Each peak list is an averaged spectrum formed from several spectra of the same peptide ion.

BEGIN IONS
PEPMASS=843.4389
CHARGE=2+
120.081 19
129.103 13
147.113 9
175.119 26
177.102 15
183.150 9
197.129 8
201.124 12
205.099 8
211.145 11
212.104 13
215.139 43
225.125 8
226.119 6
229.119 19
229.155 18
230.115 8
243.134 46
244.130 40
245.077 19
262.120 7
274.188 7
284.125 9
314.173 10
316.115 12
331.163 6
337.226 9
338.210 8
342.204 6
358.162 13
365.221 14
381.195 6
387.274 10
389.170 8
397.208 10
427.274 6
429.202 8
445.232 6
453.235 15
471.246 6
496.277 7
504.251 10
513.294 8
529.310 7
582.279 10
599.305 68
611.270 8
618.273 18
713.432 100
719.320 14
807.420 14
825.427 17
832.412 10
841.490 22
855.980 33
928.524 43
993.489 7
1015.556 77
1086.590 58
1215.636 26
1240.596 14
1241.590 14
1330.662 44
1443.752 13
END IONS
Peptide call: ELLDEASSQPTQLVR, probability 0.99
Modifications: none
Formula: C71H120N20O27
Bonds covered: 11 of 14
Fragment matches:
m/z 713.432: y6
m/z 1015.556: y9
m/z 1086.590: y10
m/z 243.134: b2
m/z 1330.662: y12
m/z 215.139: a2
m/z 928.524: y8
m/z 175.119: y1
m/z 1215.636: y11
m/z 841.490: y7
m/z 229.119: internal LD
m/z 245.077: internal DE
m/z 453.235: b4-H2O
m/z 212.104: internal TQ-H2O
m/z 358.162: internal LDE
m/z 1443.752: y13
m/z 201.124: internal LD-CO
m/z 316.115: internal DEA
m/z 387.274: y3
m/z 582.279: b5-H2O
m/z 225.125: b2-H2O
m/z 338.210: b3-H2O
m/z 230.115: internal TQ
m/z 429.202: internal LDEA
m/z 274.188: y2
m/z 471.246: b4
m/z 342.204: internal LLD
m/z 226.119: internal QP

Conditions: This sample is of Escherichia coli origin. The experiment used HCD for fragmentation.